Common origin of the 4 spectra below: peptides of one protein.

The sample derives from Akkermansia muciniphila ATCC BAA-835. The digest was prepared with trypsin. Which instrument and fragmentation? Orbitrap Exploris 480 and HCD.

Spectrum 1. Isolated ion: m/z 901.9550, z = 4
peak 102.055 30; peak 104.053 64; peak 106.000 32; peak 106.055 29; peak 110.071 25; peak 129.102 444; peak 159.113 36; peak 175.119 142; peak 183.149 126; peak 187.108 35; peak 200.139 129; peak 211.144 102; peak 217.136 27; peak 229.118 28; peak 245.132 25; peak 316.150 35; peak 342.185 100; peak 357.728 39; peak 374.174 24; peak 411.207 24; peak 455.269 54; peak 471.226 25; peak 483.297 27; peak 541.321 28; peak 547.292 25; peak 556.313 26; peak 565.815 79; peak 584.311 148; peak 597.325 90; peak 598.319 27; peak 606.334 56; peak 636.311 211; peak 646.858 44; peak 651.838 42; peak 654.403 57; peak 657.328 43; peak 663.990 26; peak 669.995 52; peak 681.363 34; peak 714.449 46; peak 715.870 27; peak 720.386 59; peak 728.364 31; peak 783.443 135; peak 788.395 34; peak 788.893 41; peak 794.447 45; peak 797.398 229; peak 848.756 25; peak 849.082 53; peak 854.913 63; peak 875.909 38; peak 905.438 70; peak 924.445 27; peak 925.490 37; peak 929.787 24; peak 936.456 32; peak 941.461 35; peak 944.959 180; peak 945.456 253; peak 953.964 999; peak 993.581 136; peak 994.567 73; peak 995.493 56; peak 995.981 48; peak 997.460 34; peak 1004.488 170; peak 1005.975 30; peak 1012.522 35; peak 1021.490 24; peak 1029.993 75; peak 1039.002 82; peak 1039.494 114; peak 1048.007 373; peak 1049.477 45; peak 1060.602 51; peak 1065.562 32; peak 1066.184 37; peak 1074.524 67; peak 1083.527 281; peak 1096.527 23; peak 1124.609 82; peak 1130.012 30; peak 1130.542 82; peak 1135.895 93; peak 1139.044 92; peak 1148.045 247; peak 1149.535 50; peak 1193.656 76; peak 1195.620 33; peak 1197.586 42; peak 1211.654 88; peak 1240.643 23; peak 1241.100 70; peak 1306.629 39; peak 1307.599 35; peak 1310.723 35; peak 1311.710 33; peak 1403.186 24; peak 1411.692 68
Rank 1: AKPIMLEPIMSVEASTPTDYQGDIMGDLNRRR (prob. 99%)
Peak identities:
- 102.055: Imm-E
- 104.053: Imm-M
- 159.113: SV-CO internal
- 175.119: y(1)+
- 183.149: PI-CO internal
- 187.108: SV internal
- 200.139: b(2)+
- 211.144: PI internal
- 217.136: IM-CO internal
- 229.118: VE internal
- 245.132: IM internal
- 316.150: SVE internal
- 342.185: PIM internal
- 357.728: y(5)++
- 374.174: MLE internal
- 455.269: PIML internal
- 471.226: MLEP internal
- 541.321: b(5)+
- 565.815: y(9)++
- 584.311: PIMLE internal
- 597.325: b(11)-H2O++
- 606.334: b(11)++
- 636.311: y(16)+++
- 646.858: b(12)-H2O++
- 651.838: y(11)++
- 654.403: b(6)+
- 657.328: PIMSVE internal
- 669.995: y(17)+++
- 681.363: PIMLEP internal
- 714.449: y(5)+
- 715.870: y(12)++
- 720.386: b(13)++
- 783.443: b(7)+
- 788.395: y(13)-H2O++
- 788.893: y(13)-NH3++
- 797.398: y(13)++
- 854.913: y(14)++
- 905.438: y(15)++
- 941.461: y(25)+++
- 944.959: y(16)-H2O++
- 945.456: y(16)-NH3++
- 953.964: y(16)++
- 993.581: b(9)+
- 995.493: y(17)-H2O++
- 995.981: y(17)-NH3++
- 1004.488: y(17)++
- 1039.002: y(18)-H2O++
- 1039.494: y(18)-NH3++
- 1048.007: y(18)++
- 1074.524: y(19)-H2O++
- 1083.527: y(19)++
- 1135.895: y(30)+++
- 1139.044: y(20)-H2O++
- 1148.045: y(20)++
- 1193.656: b(11)-H2O+
- 1197.586: y(21)++
- 1211.654: b(11)+
- 1241.100: y(22)++
- 1306.629: y(23)++
- 1310.723: b(12)+
- 1411.692: y(25)++

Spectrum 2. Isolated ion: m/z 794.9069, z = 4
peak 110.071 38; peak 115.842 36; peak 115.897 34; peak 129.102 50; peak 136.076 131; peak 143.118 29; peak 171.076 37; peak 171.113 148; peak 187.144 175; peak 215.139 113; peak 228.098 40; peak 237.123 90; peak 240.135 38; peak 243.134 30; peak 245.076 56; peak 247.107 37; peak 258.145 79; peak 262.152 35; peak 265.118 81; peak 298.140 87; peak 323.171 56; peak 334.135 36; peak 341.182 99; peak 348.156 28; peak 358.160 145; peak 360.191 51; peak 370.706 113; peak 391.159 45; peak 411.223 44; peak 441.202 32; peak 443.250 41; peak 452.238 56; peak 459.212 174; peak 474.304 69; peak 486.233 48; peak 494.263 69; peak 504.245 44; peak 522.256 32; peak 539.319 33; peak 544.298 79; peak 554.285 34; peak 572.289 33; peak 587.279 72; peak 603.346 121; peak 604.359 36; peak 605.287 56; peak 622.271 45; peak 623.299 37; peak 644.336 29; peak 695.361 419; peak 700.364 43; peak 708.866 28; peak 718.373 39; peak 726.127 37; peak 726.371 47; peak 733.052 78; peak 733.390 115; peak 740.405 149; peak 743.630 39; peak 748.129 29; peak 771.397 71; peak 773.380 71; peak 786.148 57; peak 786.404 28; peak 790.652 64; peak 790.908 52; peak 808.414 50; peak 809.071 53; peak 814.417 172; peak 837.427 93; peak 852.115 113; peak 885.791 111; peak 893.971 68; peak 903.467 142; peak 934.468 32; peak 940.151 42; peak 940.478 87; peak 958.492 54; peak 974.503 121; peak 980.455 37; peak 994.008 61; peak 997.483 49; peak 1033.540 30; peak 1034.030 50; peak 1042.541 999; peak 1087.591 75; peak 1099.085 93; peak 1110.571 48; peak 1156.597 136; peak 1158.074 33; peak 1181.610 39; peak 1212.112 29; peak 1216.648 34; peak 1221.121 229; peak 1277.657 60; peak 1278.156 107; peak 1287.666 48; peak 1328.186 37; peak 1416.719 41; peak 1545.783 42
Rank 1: LGSTYTIEDIPAELKEEAELAYHELVSR (prob. 99%)
Peak identities:
- 110.071: Imm-H
- 136.076: Imm-Y
- 143.118: a(2)+
- 171.113: b(2)+
- 187.144: TI-CO internal
- 215.139: TI internal
- 237.123: TY-CO internal
- 240.135: b(3)-H2O+
- 243.134: IE internal
- 245.076: ED internal
- 247.107: TY-H2O internal
- 258.145: b(3)+
- 262.152: y(2)+
- 265.118: TY internal
- 298.140: PAE internal
- 341.182: b(4)-H2O+
- 358.160: IED internal
- 370.706: y(6)++
- 411.223: IPAE internal
- 452.238: y(7)++
- 459.212: TIED internal
- 474.304: y(4)+
- 494.263: a(5)+
- 504.245: b(5)-H2O+
- 522.256: b(5)+
- 539.319: PAELK internal
- 544.298: y(9)++
- 603.346: y(5)+
- 605.287: b(6)-H2O+
- 623.299: b(6)+
- 644.336: y(11)++
- 695.361: y(18)+++
- 708.866: y(12)++
- 718.373: b(7)-H2O+
- 733.052: y(19)+++
- 733.390: y(19)+++ isotope
- 740.405: y(6)+
- 771.397: y(20)+++
- 773.380: y(13)++
- 790.652: prec-NH3++++
- 790.908: prec-NH3++++ isotope
- 814.417: y(21)+++
- 837.427: y(14)++
- 852.115: y(22)+++
- 885.791: y(23)+++
- 893.971: y(15)++
- 903.467: y(7)+
- 940.151: y(24)+++
- 940.478: y(24)+++ isotope
- 958.492: y(16)++
- 974.503: y(8)+
- 980.455: b(9)+
- 994.008: y(17)++
- 1033.540: y(18)-H2O++
- 1034.030: y(18)-NH3++
- 1042.541: y(18)++
- 1087.591: y(9)+
- 1099.085: y(19)++
- 1156.597: y(20)++
- 1212.112: y(21)-H2O++
- 1216.648: y(10)+
- 1221.121: y(21)++
- 1277.657: y(22)++
- 1278.156: y(22)++ isotope
- 1287.666: y(11)+
- 1328.186: y(23)++
- 1416.719: y(12)+

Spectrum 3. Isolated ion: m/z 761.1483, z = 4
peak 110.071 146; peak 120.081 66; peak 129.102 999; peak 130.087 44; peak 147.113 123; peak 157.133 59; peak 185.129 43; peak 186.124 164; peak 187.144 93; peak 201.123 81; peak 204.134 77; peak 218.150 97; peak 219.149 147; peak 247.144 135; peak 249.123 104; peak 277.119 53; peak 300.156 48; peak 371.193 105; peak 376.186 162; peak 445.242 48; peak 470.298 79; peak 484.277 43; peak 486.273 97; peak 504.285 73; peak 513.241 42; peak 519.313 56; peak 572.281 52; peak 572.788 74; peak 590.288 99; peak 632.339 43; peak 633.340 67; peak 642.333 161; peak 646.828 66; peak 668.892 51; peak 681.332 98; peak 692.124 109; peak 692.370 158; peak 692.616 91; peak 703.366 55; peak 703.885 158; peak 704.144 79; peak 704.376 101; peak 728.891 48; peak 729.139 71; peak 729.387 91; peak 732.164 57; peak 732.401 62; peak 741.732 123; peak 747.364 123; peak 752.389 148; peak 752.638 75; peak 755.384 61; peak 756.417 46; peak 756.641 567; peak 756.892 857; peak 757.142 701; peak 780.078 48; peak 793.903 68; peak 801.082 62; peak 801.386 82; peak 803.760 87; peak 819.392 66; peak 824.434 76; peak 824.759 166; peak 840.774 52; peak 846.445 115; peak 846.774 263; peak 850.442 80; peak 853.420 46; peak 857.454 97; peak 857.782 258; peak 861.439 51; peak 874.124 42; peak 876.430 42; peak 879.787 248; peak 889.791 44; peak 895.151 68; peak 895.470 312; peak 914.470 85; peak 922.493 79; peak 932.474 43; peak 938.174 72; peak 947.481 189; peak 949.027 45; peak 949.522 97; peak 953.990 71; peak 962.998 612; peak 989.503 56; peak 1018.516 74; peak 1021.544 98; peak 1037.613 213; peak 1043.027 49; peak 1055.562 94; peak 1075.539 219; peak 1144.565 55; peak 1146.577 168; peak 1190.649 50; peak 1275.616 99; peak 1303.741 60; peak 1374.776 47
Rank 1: EFKVEADIGKPQIAYRETITAPAHGDGK (prob. 99%)
Peak identities:
- 110.071: Imm-H
- 120.081: Imm-F
- 129.102: y(1)-H2O+
- 130.087: y(1)-NH3+
- 147.113: y(1)+
- 186.124: y(2)-H2O+
- 204.134: y(2)+
- 249.123: a(2)+
- 277.119: b(2)+
- 300.156: VEA internal
- 376.186: y(4)+
- 486.273: b(4)-H2O+
- 504.285: b(4)+
- 513.241: y(5)+
- 590.288: y(12)-NH3++
- 642.333: y(18)+++
- 681.332: y(7)+
- 692.124: y(26)++++
- 692.370: y(26)++++ isotope
- 692.616: y(26)++++ 2nd isotope
- 728.891: y(27)++++
- 729.139: y(27)++++ isotope
- 729.387: y(27)++++ 2nd isotope
- 741.732: y(21)+++
- 756.641: prec-H2O++++
- 756.892: prec-NH3++++
- 757.142: prec-NH3++++ isotope
- 780.078: y(22)+++
- 793.903: y(15)++
- 801.386: b(7)-H2O+
- 803.760: y(23)+++
- 819.392: b(7)+
- 846.774: y(24)+++
- 850.442: y(16)++
- 853.420: y(9)+
- 879.787: y(25)+++
- 914.470: y(17)++
- 922.493: y(26)+++
- 932.474: b(8)+
- 953.990: y(18)-H2O++
- 962.998: y(18)++
- 989.503: b(9)+
- 1055.562: y(20)++
Likely also present: AIGELPPRDQLLAK, 2+, precursor 760.94. Ions: b(2)+ 185.129, y(2)+ 218.150, b(4)+ 371.193, b(5)+ 484.277, y(9)+ 1037.613, b(11)+ 1190.649, b(12)+ 1303.741, b(13)+ 1374.776

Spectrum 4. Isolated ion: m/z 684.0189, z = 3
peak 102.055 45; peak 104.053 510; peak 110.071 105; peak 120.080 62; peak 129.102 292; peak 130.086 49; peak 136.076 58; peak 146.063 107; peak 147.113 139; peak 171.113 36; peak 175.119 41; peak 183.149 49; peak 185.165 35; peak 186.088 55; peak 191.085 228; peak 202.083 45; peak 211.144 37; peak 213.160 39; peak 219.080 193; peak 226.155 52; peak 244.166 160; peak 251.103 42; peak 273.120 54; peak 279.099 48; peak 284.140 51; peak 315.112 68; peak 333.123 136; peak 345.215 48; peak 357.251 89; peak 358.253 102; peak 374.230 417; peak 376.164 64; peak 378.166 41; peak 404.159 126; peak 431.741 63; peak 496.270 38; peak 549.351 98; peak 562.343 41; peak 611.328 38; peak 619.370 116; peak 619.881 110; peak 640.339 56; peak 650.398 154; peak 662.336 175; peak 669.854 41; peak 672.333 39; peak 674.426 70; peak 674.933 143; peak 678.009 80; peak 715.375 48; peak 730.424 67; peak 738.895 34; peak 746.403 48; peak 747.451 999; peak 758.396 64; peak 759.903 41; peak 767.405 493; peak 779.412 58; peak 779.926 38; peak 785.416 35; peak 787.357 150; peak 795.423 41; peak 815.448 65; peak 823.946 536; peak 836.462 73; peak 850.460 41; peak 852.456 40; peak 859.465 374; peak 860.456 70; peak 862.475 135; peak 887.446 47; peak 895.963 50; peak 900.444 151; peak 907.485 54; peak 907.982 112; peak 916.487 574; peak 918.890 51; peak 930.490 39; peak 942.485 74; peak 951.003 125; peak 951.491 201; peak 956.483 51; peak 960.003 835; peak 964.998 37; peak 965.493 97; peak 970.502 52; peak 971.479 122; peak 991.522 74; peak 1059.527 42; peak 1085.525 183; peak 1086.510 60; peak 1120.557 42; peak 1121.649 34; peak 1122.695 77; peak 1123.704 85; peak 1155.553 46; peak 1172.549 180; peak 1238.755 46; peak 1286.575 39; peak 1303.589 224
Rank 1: MSNALGRLSEEDPTFRVK (prob. 99%)
Peak identities:
- 102.055: Imm-E
- 104.053: Imm-M
- 120.080: Imm-F
- 129.102: y(1)-H2O+
- 130.086: y(1)-NH3+
- 147.113: y(1)+
- 171.113: LG internal
- 186.088: NA internal
- 191.085: a(2)+
- 202.083: SN internal
- 219.080: b(2)+
- 273.120: SNA internal
- 315.112: b(3)-H2O+
- 333.123: b(3)+
- 374.230: y(6)++
- 376.164: a(4)+
- 404.159: b(4)+
- 431.741: y(7)++
- 549.351: y(4)+
- 611.328: y(16)+++
- 640.339: y(17)+++
- 650.398: y(5)+
- 678.009: prec-H2O+++
- 730.424: y(6)-NH3+
- 738.895: y(12)++
- 747.451: y(6)+
- 758.396: y(13)-H2O++
- 767.405: y(13)++
- 823.946: y(14)++
- 850.460: y(15)-H2O++
- 859.465: y(15)++
- 862.475: y(7)+
- 907.485: y(16)-H2O++
- 907.982: y(16)-NH3++
- 916.487: y(16)++
- 930.490: b(9)+
- 951.003: y(17)-H2O++
- 951.491: y(17)-NH3++
- 960.003: y(17)++
- 991.522: y(8)+
- 1059.527: b(10)+
- 1120.557: y(9)+
- 1286.575: b(12)-NH3+
- 1303.589: b(12)+

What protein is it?
Elongation factor G (fusA, B2UMU2).

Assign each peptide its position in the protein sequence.
LGSTYTIEDIPAELKEEAELAYHELVSR (213-240), MSNALGRLSEEDPTFRVK (446-463), EFKVEADIGKPQIAYRETITAPAHGDGK (491-518), AKPIMLEPIMSVEASTPTDYQGDIMGDLNRRR (619-650).

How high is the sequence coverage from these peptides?
106 out of 715 residues (15%).